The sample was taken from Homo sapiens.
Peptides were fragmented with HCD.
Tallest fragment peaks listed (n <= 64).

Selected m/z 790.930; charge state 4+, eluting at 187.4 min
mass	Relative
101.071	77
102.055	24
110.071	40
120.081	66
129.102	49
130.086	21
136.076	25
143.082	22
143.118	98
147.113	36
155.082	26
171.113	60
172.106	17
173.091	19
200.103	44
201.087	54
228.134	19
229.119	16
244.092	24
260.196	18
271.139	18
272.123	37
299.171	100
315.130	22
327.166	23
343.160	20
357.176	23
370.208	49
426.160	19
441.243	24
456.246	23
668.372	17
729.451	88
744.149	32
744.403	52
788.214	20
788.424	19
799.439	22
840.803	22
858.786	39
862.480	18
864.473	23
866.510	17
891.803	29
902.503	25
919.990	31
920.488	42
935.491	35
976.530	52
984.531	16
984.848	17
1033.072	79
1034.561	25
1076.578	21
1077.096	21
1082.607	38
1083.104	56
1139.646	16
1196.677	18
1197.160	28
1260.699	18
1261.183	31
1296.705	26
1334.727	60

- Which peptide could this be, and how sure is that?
  AVQAAEAGADLVLLDNFKPEELHPTATVLK - 99%

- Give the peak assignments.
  {"y1 +K": 147.113, "y2 +L": 260.196, "y7": 729.451, "y8 +H": 866.510, "y12": 1334.727, "y15^2 +NFK": 862.480, "y16^2 +D": 919.990, "y17^2 +L": 976.530, "y18^2 +L": 1033.072, "y19^2 +V": 1082.607, "y21^2 +DL": 1196.677, "y23^2 +GA": 1260.699, "y23^3": 840.803, "y24^3 +A": 864.473, "b2 +AV": 171.113, "b3 +Q": 299.171, "b4 +A": 370.208, "b5 +A": 441.243, "y1-18": 129.102, "y1-17": 130.086, "a2": 143.118, "internal AA": 143.082, "internal TA-18": 155.082, "internal QA-28": 172.106, "internal TA": 173.091, "internal QA": 200.103, "internal AE": 201.087, "internal VQ": 228.134, "internal DL": 229.119, "internal GAD": 244.092, "internal QAA": 271.139, "internal AAE": 272.123, "internal AGAD": 315.130, "internal LDN": 343.160, "internal GADL": 357.176, "internal LLDN": 456.246, "immonium Q": 101.071, "immonium E": 102.055, "immonium H": 110.071, "immonium F": 120.081, "y16^2 iso1": 920.488, "y19^2 iso1": 1083.104}